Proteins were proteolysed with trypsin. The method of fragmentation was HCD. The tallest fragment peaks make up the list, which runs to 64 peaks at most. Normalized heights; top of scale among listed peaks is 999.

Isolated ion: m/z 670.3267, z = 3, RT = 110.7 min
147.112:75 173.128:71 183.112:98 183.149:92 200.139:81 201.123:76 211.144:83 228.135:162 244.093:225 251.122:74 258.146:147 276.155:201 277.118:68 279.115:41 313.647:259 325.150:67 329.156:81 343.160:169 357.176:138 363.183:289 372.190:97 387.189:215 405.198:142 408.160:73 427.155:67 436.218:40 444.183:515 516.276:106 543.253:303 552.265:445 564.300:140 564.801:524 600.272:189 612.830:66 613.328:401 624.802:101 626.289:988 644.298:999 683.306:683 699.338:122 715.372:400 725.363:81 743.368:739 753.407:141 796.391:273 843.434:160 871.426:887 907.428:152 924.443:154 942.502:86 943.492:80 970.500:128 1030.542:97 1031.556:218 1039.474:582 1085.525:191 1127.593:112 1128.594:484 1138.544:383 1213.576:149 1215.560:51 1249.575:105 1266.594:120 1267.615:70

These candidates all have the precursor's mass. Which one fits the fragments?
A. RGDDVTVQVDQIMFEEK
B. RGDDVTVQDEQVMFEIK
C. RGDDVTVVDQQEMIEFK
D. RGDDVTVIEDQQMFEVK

RGDDVTVQVDQIMFEEK, labeled A.

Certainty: 0.99
Peak assignments: 147.112 [y1+] | 173.128 [int. VT-CO] | 183.112 [int. VT-H2O] | 200.139 [int. VQ-CO] | 201.123 [int. VT] | 228.135 [int. VQ] | 244.093 [int. DQ] | 251.122 [int. MF-CO] | 258.146 [y2-H2O+] | 276.155 [y2+] | 277.118 [int. FE] | 279.115 [int. MF] | 313.647 [b6-H2O++] | 329.156 [b3+] | 343.160 [int. QVD] | 357.176 [int. DQI] | 363.183 [b7-H2O++] | 372.190 [b7++] | 387.189 [y3-H2O+] | 405.198 [y3+] | 408.160 [int. MFE] | 427.155 [b4-NH3+] | 436.218 [b8++] | 444.183 [b4+] | 543.253 [b5+] | 552.265 [y4+] | 624.802 [y10-H2O++] | 626.289 [b6-H2O+] | 644.298 [b6+] | 683.306 [y5+] | 715.372 [a7+] | 725.363 [b7-H2O+] | 743.368 [b7+] | 796.391 [y6+] | 843.434 [a8+] | 871.426 [b8+] | 907.428 [y7-NH3+] | 924.443 [y7+] | 942.502 [a9+] | 970.500 [b9+] | 1039.474 [y8+] | 1085.525 [b10+] | 1138.544 [y9+] | 1213.576 [b11+] | 1249.575 [y10-NH3+] | 1266.594 [y10+]